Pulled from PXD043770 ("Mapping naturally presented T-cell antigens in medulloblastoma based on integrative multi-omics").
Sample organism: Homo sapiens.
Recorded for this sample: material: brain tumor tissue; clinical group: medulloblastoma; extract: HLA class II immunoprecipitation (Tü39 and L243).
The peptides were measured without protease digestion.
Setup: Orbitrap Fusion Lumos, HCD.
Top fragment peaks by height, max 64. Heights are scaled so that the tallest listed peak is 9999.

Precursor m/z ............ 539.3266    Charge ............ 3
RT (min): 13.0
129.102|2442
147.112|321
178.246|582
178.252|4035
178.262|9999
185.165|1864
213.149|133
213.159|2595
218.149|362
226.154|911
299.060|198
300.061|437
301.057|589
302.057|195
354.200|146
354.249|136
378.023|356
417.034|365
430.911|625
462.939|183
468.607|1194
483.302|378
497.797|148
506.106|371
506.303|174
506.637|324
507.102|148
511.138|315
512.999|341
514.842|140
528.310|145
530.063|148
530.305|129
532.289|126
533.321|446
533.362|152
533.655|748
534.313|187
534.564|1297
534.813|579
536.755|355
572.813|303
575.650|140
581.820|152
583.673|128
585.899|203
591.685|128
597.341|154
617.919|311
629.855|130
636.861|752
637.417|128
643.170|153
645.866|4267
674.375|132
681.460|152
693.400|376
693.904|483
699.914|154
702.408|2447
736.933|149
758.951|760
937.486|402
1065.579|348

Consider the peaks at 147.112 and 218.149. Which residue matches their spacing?
Spacing 71.037 -> alanine (A), residue mass 71.037.

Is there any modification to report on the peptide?
None.

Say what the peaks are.
147.11 = y1 +K, 218.15 = y2 +A, 483.30 = y4 +HK, 354.20 = y6 2+ +SH, 937.49 = y8 +TE, 1065.58 = y9 +K, 597.34 = y10 2+ +K, 645.87 = y11 2+ +P, 430.91 = y11 3+, 702.41 = y12 2+ +L, 468.61 = y12 3+, 758.95 = y13 2+ +L, 506.30 = y13 3+, 213.16 = b2 +VL, 699.91 = b12 2+, 129.10 = y1-H2O, 636.86 = y11-H2O 2+, 693.40 = y12-H2O 2+, 185.17 = a2, 533.32 = parent-H2O 3+, 533.66 = parent-NH3 3+, 354.25 = int(PKK), 693.90 = y12-H2O 2+ isotope

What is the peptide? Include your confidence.
VLLPKKTESHHKAK - secure